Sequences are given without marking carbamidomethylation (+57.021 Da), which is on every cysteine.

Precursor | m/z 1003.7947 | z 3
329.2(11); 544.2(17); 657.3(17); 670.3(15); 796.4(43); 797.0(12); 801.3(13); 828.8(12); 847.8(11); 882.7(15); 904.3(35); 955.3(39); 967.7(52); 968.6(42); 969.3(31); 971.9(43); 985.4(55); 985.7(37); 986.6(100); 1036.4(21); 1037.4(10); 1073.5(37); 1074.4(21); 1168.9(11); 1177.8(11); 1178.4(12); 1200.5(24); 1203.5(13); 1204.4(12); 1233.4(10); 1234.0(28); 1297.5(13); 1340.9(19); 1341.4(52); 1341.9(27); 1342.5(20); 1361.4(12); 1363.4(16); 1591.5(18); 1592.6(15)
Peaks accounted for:
329.2	y3
544.2	y5
657.3	y6
1073.5	y10
969.3	b19++
1234.0	b24++
1297.5	b25++
1341.4	b26++
1074.4	y10 iso1
Possible peptides:
1) TTGDSNNNTTENSSTADLLGMDLLQSGPR | toss-up
Observed mass: 3008.362 Da

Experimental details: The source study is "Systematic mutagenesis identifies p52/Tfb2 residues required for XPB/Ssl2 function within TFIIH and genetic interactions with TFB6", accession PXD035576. organism=Saccharomyces cerevisiae. Sample conditions: material: Rad3-protein A immunoprecipitate (TFIIH) from whole-cell extract; medium: CSM minus leucine; extract: IgG pull-down, TEV elution, trypsin digest. Protein digestion was performed with trypsin. Data were collected on Orbitrap Eclipse. Low-resolution MS/MS; allow 0.5 m/z on fragment masses.